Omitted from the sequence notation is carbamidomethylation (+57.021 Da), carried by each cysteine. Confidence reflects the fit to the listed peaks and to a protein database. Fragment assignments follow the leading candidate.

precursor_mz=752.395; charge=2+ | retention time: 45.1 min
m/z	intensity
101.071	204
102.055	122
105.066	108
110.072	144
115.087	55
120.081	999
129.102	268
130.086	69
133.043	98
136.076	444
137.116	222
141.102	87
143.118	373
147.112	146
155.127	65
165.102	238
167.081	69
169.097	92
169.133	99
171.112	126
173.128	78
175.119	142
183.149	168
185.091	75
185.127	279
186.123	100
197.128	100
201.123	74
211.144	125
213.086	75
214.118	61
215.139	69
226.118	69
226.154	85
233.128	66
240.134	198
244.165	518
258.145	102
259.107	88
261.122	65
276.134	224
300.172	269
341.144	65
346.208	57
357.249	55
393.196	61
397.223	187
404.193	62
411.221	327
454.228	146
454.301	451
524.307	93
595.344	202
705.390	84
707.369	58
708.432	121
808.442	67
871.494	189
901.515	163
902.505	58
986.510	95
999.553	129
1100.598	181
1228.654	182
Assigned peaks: 185.127 [y1] | 411.221 [y3] | 524.307 [y4] | 595.344 [y5] | 708.432 [y6] | 871.494 [y7] | 999.553 [y8] | 1100.598 [y9] | 1228.654 [y10] | 276.134 [b2] | 404.193 [b3] | 346.208 [y6-NH3^2] | 259.107 [b2-NH3] | 101.071 [imm(Q)] | 102.055 [imm(E)] | 120.081 [imm(F)] | 136.076 [imm(Y)]
Putative peptide: FQQTQYLALPER(+10.01) (almost certain, 99%)
PTMs: a heavy SILAC label on R12; Molecular formula: C62[13C]6H104N14[15N]4O20; Explained intensity: 39%; Bond coverage: 9 of 11; Observed mass: 1502.775 Da; Order taken from the database: F1-Q2, P10-E11

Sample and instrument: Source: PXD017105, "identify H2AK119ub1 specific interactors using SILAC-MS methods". Derived from Homo sapiens. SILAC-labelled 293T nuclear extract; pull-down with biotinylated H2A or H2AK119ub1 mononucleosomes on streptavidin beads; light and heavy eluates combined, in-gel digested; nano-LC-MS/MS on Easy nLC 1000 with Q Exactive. Experimental condition: strain: HEK293T; material: nuclear extract pull-down; extract: mononucleosome pull-down, in-gel digest; bait: H2AK119ub1 mononucleosome and unmodified H2A mononucleosome mixed. Enzyme: trypsin. Measured on Q Exactive (HCD).